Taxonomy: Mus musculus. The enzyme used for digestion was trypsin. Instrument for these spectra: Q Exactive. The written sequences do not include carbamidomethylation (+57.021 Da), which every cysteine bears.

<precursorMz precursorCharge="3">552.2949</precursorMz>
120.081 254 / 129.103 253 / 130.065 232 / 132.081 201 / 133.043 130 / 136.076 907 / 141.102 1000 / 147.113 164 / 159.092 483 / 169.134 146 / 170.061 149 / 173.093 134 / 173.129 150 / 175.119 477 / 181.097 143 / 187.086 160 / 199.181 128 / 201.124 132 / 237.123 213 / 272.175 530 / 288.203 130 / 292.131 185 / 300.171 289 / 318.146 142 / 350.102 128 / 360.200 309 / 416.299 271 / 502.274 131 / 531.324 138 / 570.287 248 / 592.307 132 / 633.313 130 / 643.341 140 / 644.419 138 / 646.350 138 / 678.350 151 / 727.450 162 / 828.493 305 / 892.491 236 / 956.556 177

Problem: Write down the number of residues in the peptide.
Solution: 13 amino acid residues.

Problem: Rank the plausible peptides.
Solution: IWATYQTM[Oxidation]LDKIR
Assignment confidence: 99%
Other candidates: none

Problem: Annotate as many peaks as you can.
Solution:
175.119 → y1 +R
288.203 → y2 +I
416.299 → y3 +K
531.324 → y4 +D
644.419 → y5 +L
892.491 → y7 +TM[Oxidation]
592.307 → y9^2+ +YQ
678.350 → y11^2+ +AT
300.171 → b2 +IW
727.450 → y6-CH4SO
828.493 → y7-CH4SO
956.556 → y8-CH4SO
502.274 → y8-NH3^2+
646.350 → y11-CH4SO^2+
272.175 → a2
173.093 → int. AT
292.131 → int. YQ
136.076 → imm(Y)
159.092 → imm(W)

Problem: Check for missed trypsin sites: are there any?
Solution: No cut occurred after K11, so the count is 1.

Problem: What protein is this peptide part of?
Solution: Collagen alpha-1(XVIII) chain (Col18a1, P39061), residues 1465 to 1477.

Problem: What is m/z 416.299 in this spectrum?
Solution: At m/z 416.299: y3, corresponding to the last 3 residues (KIR), charge 1+.